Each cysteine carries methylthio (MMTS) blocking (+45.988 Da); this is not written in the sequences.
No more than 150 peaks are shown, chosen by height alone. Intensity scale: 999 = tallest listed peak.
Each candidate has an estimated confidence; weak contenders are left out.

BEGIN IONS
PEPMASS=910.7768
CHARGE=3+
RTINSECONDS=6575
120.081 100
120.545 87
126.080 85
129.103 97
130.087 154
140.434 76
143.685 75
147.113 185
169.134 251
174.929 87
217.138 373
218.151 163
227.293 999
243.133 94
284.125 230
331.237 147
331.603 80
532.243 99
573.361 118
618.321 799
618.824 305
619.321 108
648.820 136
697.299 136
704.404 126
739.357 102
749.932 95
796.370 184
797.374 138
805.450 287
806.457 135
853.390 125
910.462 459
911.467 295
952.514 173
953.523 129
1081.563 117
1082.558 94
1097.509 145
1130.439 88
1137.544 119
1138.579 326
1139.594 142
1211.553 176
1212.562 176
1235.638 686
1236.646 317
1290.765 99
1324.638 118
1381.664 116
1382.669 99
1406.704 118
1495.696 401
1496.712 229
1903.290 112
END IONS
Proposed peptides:
  LMEGEHVGPFNLGNPGEFTMLELAK (confidence 99%)
Modified residues: none
Theoretical neutral mass: 2729.3193 Da
Explained intensity: 68%
Bond coverage: 17 of 24
Neutral mass: 2729.309 Da
Order not shown by the fragments: L1-H6, P9-F10, L21-E22
Peak assignments: F immonium = 120.081; y(1)-H2O = 129.103; y(1)-NH3 = 130.087; y(1) = 147.113; a(2) = 217.138; y(2) = 218.151; int LE = 243.133; int PGE = 284.125; y(3) = 331.237; int PGEFT = 532.243; y(5) = 573.361; y(11)^2+ = 618.321; y(11)^2+ iso1 = 618.824; y(11)^2+ iso2 = 619.321; b(6) = 697.299; y(6) = 704.404; b(14)-H2O^2+ = 739.357; b(7) = 796.370; b(7) iso1 = 797.374; y(7) = 805.450; y(7) iso1 = 806.457; b(8) = 853.390; y(8) = 952.514; y(8) iso1 = 953.523; y(9) = 1081.563; y(9) iso1 = 1082.558; b(10) = 1097.509; y(10) = 1138.579; b(11) = 1211.553; b(11) iso1 = 1212.562; y(11) = 1235.638; y(11) iso1 = 1236.646; b(12) = 1324.638; b(13) = 1381.664; b(13) iso1 = 1382.669; y(13) = 1406.704; b(14) = 1495.696

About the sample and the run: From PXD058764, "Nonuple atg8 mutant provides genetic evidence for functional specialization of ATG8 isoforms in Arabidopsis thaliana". Sample source (organism): Arabidopsis thaliana. Experimental condition: strain: Col-0; material: seedlings, 7-day-old; extract: streptavidin pull-down of biotinylated proteins, on-bead trypsin digest. Digestion enzyme: trypsin. Instrument used: Orbitrap Exploris 480. Fragmentation used: HCD.